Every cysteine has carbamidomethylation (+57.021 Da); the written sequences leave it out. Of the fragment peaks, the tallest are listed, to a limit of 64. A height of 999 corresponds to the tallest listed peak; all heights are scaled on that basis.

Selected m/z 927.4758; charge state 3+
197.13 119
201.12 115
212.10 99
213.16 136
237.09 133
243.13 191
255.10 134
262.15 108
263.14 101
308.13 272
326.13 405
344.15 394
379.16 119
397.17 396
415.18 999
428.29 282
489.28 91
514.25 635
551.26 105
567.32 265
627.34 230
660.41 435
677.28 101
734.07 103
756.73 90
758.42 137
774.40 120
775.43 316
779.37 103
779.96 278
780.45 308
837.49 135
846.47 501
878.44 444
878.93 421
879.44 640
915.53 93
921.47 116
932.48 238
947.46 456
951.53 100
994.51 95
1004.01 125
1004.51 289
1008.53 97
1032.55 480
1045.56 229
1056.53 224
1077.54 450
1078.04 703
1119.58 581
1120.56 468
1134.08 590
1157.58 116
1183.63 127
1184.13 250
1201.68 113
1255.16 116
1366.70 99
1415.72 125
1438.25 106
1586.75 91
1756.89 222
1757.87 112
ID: [+42.0106]-ETAAVIFLHGLGDTGHSWADALSTIR (prob. 99%)
Calculated monoisotopic mass: 2779.3929 Da | Error: +4.5 ppm | Share of listed intensity explained: 65% | Bond coverage: 14 of 25 | Neutral mass: 2779.406 Da
Ion assignments:
| m/z | ion |
|---|---|
| 660.41 | y6 |
| 775.43 | y7 |
| 846.47 | y8 |
| 1032.55 | y9 |
| 1119.58 | y10 |
| 1586.75 | y15 |
| 1756.89 | y17 |
| 878.93 | y17^2 |
| 947.46 | y18^2 |
| 1004.01 | y19^2 |
| 1077.54 | y20^2 |
| 1134.08 | y21^2 |
| 1183.63 | y22^2 |
| 344.15 | b3 |
| 415.18 | b4 |
| 514.25 | b5 |
| 627.34 | b6 |
| 774.40 | b7 |
| 1366.70 | b13 |
| 758.42 | y7-17 |
| 255.10 | b2-18 |
| 326.13 | b3-18 |
| 397.17 | b4-18 |
| 921.47 | prec-18^3 |
| 201.12 | int(LS) |
| 213.16 | int(VI) |
| 879.44 | y17^2 iso1 |
| 1004.51 | y19^2 iso1 |
| 1078.04 | y20^2 iso1 |
| 1184.13 | y22^2 iso1 |

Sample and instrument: Sample from Homo sapiens. The sample: strain: OVISE; material: cultured cells; genotype: ARID1A mutant with tet-inducible wild-type ARID1A; treatment: doxycycline (ARID1A induction); dose: 1 µg/ml; time: 96 h; medium: RPMI 1640 with 10% fetal calf serum. The proteins underwent trypsin digestion. Fragmentation | HCD.